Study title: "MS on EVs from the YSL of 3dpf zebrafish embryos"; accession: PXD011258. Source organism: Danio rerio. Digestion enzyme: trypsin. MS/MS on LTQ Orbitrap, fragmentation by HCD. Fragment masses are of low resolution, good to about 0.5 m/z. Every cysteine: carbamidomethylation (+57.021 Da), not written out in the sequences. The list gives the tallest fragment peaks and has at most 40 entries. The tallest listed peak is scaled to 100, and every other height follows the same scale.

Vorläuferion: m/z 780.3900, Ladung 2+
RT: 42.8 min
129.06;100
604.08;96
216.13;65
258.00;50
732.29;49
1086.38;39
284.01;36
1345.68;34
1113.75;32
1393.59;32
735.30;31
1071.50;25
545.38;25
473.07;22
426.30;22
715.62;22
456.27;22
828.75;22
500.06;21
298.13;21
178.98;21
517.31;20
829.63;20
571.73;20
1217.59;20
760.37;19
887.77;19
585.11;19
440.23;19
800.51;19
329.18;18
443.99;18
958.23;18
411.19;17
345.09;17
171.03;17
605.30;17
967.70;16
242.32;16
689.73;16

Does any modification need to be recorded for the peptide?
Modifications to report: none.

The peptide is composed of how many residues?
Peptide length = 14 residues.

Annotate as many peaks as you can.
178.98 y1
604.08 y5
732.29 y6
1086.38 y10
216.13 b2
345.09 b3
545.38 b5
456.27 b4-18
585.11 b6-17
517.31 a5
800.51 a8

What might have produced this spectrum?
SKEEAGLLKPAEQC
Match confidence: almost certain, 99%

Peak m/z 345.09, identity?
Assignment for m/z 345.09: b3, i.e. the first 3 residues (SKE), charge 1+.